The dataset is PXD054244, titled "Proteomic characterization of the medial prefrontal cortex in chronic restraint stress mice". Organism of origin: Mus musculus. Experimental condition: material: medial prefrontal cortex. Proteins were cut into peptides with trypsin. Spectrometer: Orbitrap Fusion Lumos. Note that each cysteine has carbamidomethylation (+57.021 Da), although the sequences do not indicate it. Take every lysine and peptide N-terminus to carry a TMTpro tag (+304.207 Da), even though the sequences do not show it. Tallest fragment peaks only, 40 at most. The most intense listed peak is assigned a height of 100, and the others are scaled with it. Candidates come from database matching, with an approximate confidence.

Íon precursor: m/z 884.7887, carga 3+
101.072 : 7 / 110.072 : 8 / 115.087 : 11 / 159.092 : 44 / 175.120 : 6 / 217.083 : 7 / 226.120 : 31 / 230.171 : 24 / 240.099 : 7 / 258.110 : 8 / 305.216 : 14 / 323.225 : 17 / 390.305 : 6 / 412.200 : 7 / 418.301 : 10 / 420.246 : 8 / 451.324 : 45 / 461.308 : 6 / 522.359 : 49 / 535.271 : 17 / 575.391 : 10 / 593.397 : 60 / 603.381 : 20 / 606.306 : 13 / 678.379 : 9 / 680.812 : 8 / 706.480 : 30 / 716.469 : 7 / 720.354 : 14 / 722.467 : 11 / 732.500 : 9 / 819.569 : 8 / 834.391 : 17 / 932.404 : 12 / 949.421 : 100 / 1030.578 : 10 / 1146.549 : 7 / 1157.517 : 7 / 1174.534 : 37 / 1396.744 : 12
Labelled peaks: immonium Q = 101.072, immonium W = 159.092, int(SE) = 217.083, int(PQ) = 226.120, int(EQ-H2O) = 240.099, int(EQ) = 258.110, intact tag = 305.216, int(PQW) = 412.200, b1 = 420.246, y1 = 451.324, y2 = 522.359, b2 = 535.271, y3 = 593.397, b3 = 606.306, y4 = 706.480, b4 = 720.354, y5 = 819.569, b5 = 834.391, b6-NH3 = 932.404, b6 = 949.421, b8-NH3 = 1157.517, b8 = 1174.534
Ranking: {"DDANNDPQWSEEQLIAAK": "almost certain"}
Chemical formula: C102[13C]14H180N26[15N]4O40 | Theoretical neutral mass: 2651.3324 Da | Error: +4.5 ppm | Matched intensity: 74% | Cleavages seen: 12 of 17 | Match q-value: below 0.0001